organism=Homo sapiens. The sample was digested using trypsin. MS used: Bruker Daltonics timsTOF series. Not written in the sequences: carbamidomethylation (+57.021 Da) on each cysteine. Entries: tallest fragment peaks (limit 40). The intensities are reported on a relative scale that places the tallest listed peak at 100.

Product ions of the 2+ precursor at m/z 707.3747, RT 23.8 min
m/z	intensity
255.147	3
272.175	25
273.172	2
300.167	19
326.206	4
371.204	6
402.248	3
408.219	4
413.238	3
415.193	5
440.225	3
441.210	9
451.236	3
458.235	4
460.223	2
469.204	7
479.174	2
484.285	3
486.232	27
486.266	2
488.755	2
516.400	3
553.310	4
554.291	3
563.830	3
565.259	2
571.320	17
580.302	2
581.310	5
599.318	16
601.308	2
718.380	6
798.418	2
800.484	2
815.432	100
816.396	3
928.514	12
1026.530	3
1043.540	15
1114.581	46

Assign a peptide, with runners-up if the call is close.
WIADLPSTQLNR, secure, 99%

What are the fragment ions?
402.248 y3 | 718.380 y6 | 815.432 y7 | 408.219 y7++ | 928.514 y8 | 1043.540 y9 | 1114.581 y10 | 300.167 b2 | 371.204 b3 | 486.232 b4 | 599.318 b5 | 581.310 b5-H2O | 272.175 a2 | 458.235 a4 | 571.320 a5 | 413.238 internal-IADL

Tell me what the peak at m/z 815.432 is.
The signal at m/z 815.432 is annotated y7: the last 7 residues (PSTQLNR), charge 1+.

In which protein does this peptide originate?
Dedicator of cytokinesis protein 8 (DOCK8, Q8NF50), residues 1315 to 1326.

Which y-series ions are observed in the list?
y3, y6, y7, y8, y9 and y10.

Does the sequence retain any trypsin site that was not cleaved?
No missed sites.